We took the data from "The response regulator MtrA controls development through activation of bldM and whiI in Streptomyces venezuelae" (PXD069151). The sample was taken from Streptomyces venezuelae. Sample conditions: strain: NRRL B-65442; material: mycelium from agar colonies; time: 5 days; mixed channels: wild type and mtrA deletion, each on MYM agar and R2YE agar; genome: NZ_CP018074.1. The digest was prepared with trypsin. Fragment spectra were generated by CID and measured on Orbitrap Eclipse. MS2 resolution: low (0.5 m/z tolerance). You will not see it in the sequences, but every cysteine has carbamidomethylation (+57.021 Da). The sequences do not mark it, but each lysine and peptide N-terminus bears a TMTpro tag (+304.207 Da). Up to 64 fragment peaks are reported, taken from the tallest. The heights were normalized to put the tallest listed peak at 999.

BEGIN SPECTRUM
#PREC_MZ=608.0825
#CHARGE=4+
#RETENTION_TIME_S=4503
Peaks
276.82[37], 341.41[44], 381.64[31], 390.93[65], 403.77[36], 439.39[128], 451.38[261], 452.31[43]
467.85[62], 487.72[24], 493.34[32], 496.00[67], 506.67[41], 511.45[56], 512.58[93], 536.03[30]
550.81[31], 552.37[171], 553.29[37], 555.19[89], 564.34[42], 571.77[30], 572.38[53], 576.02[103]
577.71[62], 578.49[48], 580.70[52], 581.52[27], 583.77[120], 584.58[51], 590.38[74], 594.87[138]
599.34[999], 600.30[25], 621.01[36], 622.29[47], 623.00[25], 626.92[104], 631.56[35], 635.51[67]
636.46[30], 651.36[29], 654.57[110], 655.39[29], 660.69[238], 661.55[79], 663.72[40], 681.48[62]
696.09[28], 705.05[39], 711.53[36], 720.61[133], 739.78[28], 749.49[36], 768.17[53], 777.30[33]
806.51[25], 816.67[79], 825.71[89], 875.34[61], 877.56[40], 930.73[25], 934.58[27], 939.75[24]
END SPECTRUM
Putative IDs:
1. SDELGAGSM(+15.99)TGLPIVETK - near certain, 99%
Modified residues: oxidation on M9 | Chemical formula: C92[13C]14H179N21[15N]4O36S | Calculated mass: 2428.3016 Da | Taxon: Streptomyces venezuelae | Measured neutral mass: 2428.301 Da | Order taken from the database: S1-L4, S8-L12, P13-I14
Peak labels:
451.38	y1
552.37	y2
720.61	b12++
439.39	b6++
576.02	b9-H2O++
825.71	b14++
681.48	y3
452.31	y1 13C
877.56	b6
553.29	y2 13C
749.49	b4
934.58	b7
806.51	b5